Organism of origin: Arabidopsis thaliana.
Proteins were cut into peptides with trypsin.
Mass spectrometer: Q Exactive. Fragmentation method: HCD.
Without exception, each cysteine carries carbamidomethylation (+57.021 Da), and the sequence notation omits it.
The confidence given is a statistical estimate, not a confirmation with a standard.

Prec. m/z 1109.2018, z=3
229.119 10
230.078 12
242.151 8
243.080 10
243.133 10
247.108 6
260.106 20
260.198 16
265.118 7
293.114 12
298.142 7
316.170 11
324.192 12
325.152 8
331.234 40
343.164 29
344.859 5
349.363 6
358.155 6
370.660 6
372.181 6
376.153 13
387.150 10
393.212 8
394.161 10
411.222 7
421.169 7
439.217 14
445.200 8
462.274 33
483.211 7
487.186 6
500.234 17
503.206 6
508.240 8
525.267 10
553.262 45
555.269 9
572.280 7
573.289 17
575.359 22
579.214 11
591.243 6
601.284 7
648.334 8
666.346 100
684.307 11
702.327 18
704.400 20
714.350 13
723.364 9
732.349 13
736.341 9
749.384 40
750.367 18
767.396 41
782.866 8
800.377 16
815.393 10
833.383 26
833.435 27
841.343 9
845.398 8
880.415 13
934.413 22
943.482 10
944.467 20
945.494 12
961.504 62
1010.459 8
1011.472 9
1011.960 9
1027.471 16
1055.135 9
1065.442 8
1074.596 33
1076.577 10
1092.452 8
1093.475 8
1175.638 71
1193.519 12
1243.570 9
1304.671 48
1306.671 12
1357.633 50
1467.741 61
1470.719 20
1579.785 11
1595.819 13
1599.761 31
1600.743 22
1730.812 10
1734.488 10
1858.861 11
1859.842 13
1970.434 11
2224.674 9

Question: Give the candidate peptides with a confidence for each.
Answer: (pyro)-QVLDNLTMEKSDLEMQYETLQEELMALK (confident, 99%)

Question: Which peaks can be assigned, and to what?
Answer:
- 229.119: internal LD
- 230.078: internal DN
- 242.151: internal LQ
- 243.133: internal LE
- 260.106: internal MQ
- 260.198: y(2)
- 265.118: internal YE-CO
- 293.114: internal YE
- 316.170: internal LMA
- 324.192: b(3)
- 331.234: y(3)
- 343.164: internal LDN
- 376.153: internal YET-H2O
- 387.150: internal QEE
- 394.161: internal YET
- 411.222: a(4)
- 421.169: internal QYE
- 439.217: b(4)
- 462.274: y(4)
- 500.234: internal LQEE
- 525.267: a(5)
- 553.262: b(5)
- 575.359: y(5)
- 648.334: b(6)-H2O
- 666.346: b(6)
- 704.400: y(6)
- 749.384: b(7)-H2O
- 750.367: b(7)-NH3
- 767.396: b(7)
- 800.377: b(14)++
- 833.435: y(7)
- 880.415: b(8)-H2O
- 943.482: y(8)-H2O
- 944.467: y(8)-NH3
- 961.504: y(8)
- 1010.459: b(9)-NH3
- 1011.472: b(17)++
- 1027.471: b(9)
- 1074.596: y(9)
- 1175.638: y(10)
- 1304.671: y(11)
- 1357.633: b(12)
- 1467.741: y(12)
- 1470.719: b(13)
- 1595.819: y(13)
- 1599.761: b(14)
- 1730.812: b(15)
- 1858.861: b(16)

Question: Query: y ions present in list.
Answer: y2, y3, y4, y5, y6, y7, y8, y9, y10, y11, y12 and y13.

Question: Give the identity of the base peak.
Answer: The signal at m/z 666.346 is annotated b(6): the first 6 residues (QVLDNL), charge 1+.

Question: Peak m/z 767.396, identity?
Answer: m/z 767.396 is identified as b(7), representing the first 7 residues (QVLDNLT), charge 1+.